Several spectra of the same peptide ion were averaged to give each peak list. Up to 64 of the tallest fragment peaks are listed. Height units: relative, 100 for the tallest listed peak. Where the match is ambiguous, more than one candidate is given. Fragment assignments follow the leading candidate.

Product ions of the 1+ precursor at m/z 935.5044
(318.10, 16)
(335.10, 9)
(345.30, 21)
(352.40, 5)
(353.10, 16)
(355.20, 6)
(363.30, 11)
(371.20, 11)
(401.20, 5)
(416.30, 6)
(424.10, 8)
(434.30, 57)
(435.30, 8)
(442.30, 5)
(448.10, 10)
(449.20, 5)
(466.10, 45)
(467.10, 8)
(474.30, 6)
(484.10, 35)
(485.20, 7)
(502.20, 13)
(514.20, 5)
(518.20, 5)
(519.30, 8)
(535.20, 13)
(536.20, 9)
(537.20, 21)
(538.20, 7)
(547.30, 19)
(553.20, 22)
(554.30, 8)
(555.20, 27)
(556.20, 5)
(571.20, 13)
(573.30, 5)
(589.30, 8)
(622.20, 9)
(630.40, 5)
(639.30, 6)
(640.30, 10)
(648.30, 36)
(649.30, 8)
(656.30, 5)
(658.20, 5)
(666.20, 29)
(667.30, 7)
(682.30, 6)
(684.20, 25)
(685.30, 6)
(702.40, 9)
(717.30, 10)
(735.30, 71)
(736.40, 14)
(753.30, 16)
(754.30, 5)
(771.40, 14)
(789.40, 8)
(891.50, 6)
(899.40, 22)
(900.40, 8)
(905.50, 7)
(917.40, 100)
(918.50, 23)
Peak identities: 363.30 y(3) +ESK | 434.30 y(4) +A | 547.30 y(5) +I | 648.30 y(6) +T | 735.30 y(7) +S | 502.20 b(5) | 702.40 b(7) +AE | 717.30 y(7)-H2O | 371.20 b(4)-H2O | 484.10 b(5)-H2O | 555.20 b(6)-H2O | 684.20 b(7)-H2O | 771.40 b(8)-H2O | 917.40 p-H2O | 435.30 y(4) 13C | 485.20 b(5)-H2O 13C | 556.20 b(6)-H2O 13C | 649.30 y(6) 13C | 685.30 b(7)-H2O 13C | 736.40 y(7) 13C
Sequence: SISTIAESK - high, 99%
Mods: none | Intensity explained: 51% | Protein match: Glutamate decarboxylase beta (gadB, P69910) | Organism: Escherichia coli

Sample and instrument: Material from Escherichia coli was analysed. The fragmentation method was CID. Expect fragment mass errors of up to 0.5 m/z.